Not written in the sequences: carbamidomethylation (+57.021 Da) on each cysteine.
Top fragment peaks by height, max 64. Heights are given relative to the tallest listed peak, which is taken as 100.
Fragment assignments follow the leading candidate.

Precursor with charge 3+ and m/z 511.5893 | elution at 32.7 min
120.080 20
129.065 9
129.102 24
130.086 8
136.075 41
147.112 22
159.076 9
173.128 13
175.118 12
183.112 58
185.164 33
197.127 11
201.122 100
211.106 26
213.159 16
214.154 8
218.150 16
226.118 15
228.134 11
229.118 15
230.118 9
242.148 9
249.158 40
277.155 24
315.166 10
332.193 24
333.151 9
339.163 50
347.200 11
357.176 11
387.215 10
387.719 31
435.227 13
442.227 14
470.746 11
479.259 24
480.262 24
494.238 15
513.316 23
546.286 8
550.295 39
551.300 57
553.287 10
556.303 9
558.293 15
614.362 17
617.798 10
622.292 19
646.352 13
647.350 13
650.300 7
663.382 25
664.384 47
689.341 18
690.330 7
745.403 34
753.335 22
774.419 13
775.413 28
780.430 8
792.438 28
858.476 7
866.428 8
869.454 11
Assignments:
a2: 185.164
y6: 753.335
y5: 622.292
y6-CH4SO: 689.341
b2: 213.159
y5-CH4SO: 558.293
y4: 494.238
b4: 442.227
y1: 175.118
y3: 347.200
b7: 780.430
y7: 866.428
Rank 1: VLDNPQIMQM(+15.99)ATR
ID confidence: highly likely, 90%
Modifications: oxidation on M10 | Calculated monoisotopic mass: 1531.7487 Da | Matched intensity: 15% | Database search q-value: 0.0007 | Order not shown by the fragments: V1-L2, D3-N4, P5-Q6, A11-T12

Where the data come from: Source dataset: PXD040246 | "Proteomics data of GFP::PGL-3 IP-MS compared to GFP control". Sample: Caenorhabditis elegans. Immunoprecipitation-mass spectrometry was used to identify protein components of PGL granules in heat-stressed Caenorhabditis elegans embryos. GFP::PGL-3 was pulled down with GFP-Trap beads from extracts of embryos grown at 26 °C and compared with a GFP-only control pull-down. The digestion used trypsin. Instrument = Orbitrap Exploris 480; fragmentation = HCD.